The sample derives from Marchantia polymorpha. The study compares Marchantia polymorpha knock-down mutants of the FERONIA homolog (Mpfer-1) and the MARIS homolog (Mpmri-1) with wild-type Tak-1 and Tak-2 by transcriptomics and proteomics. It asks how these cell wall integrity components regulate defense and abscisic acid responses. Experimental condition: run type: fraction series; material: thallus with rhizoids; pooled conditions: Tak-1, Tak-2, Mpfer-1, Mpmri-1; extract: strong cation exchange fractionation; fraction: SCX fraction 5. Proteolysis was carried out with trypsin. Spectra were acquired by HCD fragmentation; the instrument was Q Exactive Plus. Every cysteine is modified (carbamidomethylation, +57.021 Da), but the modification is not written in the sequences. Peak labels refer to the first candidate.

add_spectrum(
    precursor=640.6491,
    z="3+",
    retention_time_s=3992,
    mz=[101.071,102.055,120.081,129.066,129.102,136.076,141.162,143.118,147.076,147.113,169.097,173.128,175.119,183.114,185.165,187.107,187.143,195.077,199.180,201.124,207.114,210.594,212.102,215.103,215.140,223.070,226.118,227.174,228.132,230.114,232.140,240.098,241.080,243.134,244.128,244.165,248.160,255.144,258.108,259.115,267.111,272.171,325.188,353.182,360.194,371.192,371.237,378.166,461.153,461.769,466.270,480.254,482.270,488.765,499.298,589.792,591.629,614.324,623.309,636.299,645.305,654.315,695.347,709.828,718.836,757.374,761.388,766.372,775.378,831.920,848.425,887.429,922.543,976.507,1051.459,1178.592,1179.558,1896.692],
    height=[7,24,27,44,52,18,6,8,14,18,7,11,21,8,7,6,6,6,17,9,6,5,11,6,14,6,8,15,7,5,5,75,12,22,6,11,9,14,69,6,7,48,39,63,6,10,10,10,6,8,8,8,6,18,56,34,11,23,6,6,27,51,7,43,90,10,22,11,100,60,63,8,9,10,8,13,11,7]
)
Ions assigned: 101.071 [immonium Q] | 102.055 [a1] | 120.081 [immonium F] | 175.119 [y1] | 199.180 [internal-IL-CO] | 215.140 [internal-LE-CO] | 227.174 [internal-IL] | 228.132 [internal-QV] | 230.114 [a2] | 240.098 [b2-H2O] | 241.080 [b2-NH3] | 243.134 [internal-LE] | 244.128 [internal-DK] | 255.144 [y2-NH3] | 258.108 [b2] | 272.171 [y2] | 325.188 [internal-QVP] | 353.182 [b3-H2O] | 371.192 [b3] | 371.237 [y3] | 461.153 [internal-EESD] | 466.270 [b4-H2O] | 480.254 [y8-NH3 2+] | 482.270 [y4-NH3] | 488.765 [y8 2+] | 499.298 [y4] | 589.792 [y10 2+] | 614.324 [y5] | 654.315 [y11 2+] | 709.828 [y12-H2O 2+] | 718.836 [y12 2+] | 761.388 [y6] | 766.372 [y13-H2O 2+] | 775.378 [y13 2+] | 831.920 [y14 2+] | 848.425 [y7] | 887.429 [y15-NH3 2+]
Hits:
  EQILEESDKSFDQVPR | 0.99
Mass error: -0.9 ppm | Intensity explained: 71% | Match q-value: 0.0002 | Measured neutral mass: 1918.925 Da